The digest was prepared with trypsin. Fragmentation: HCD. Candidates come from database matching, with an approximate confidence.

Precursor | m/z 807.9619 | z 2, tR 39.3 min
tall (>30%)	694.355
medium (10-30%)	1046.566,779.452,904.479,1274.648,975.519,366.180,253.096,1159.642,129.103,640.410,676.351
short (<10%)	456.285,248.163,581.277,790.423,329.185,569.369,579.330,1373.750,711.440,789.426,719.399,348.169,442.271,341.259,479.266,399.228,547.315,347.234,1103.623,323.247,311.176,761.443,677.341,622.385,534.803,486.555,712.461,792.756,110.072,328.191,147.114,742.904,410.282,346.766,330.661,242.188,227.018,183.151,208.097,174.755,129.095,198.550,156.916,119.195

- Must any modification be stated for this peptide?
  Nope.

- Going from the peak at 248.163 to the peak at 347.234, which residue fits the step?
  With a residue mass of 99.068, valine (V) matches the gap of 99.071.

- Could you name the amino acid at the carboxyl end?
  K, that is, lysine.

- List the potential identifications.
  KLVDLAAGGATAAEVTK
Confidence: 0.99

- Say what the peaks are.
  129.103 is y1-H2O+, 147.114 is y1+, 242.188 is b2+, 248.163 is y2+, 323.247 is b3-H2O+, 328.191 is int LVD, 341.259 is b3+, 347.234 is y3+, 399.228 is int VDLA, 456.285 is b4+, 534.803 is b12++, 547.315 is y5+, 569.369 is b5+, 640.410 is b6+, 711.440 is b7+, 719.399 is y7+, 904.479 is y10+, 975.519 is y11+, 1046.566 is y12+, 1159.642 is y13+, 1373.750 is y15+

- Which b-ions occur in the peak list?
  b2, b3, b4, b5, b6, b7 and b12.